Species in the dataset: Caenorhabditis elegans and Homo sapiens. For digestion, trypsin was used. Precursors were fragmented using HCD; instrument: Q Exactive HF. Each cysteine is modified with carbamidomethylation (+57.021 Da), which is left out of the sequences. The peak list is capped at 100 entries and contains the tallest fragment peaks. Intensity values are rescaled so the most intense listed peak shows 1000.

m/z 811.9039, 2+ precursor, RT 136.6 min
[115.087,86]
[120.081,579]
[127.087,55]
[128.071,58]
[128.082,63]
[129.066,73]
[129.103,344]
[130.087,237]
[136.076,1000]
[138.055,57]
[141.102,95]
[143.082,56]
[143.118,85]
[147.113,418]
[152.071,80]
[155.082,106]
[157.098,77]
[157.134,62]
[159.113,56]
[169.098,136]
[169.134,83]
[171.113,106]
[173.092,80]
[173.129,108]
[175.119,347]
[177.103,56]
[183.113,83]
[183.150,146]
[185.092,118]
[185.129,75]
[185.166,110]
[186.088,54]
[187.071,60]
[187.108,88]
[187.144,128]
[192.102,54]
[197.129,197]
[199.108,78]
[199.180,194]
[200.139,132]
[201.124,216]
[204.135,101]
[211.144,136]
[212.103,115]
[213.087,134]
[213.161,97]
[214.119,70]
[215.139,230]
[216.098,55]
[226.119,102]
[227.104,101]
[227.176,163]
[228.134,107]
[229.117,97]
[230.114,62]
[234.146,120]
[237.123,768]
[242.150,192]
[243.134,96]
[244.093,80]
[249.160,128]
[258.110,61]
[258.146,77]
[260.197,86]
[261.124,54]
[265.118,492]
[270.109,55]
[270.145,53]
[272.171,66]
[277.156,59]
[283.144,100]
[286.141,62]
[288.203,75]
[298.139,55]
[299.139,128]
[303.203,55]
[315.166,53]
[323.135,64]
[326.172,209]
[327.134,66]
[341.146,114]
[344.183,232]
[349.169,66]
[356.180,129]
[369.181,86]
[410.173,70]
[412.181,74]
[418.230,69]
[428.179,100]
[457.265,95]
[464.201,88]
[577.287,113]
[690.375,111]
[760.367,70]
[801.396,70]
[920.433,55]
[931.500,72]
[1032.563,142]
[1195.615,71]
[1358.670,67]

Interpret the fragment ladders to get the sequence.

A precursor at m/z 811.9039 with charge 2+ means a neutral mass of 1621.793 Da.

With water plus a proton (19.018) as the starting point, the y ladder from the C-terminus reads:
y1 147.113: +128.095 = K
y2 234.146: +87.033 = S
y3 349.169: +115.023 = D
y4 464.201: +115.032 = D
y5 577.287: +113.086 = L/I
y6 690.375: +113.088 = L/I
y8 931.500: +241.125 = a gap, perhaps L/I + Q
y9 1032.563: +101.063 = T
y10 1195.615: +163.052 = Y
y11 1358.670: +163.055 = Y
Gap between the last y ion and the whole peptide (MH+): 264.13 = a gap, perhaps T + Y

Start at 1.007 (a proton) and follow the b series from the N-terminus:
b2 265.118: +264.111 = a gap, perhaps T + Y
b3 428.179: +163.061 = Y

Together the steps give [264.111 Da]YYT[241.125 Da]LLDDSK, with each open stretch written as its mass. L is written for L/I.

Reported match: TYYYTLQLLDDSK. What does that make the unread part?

- TY: calculated 264.111, observed 264.111
- LQ: calculated 241.143, observed 241.125
Its calculated mass is 1621.788 Da, and the precursor gives 1621.793.

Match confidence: firm
Assigned peaks:
136.076 → Imm-Y
237.123 → a2+
265.118 → b2+
147.113 → y1+
129.103 → y1-H2O+
130.087 → y1-NH3+
1032.563 → y9+
234.146 → y2+
577.287 → y5+
690.375 → y6+
428.179 → b3+
464.201 → y4+
931.500 → y8+
1195.615 → y10+
801.396 → y7-NH3+
410.173 → b3-H2O+
1358.670 → y11+
349.169 → y3+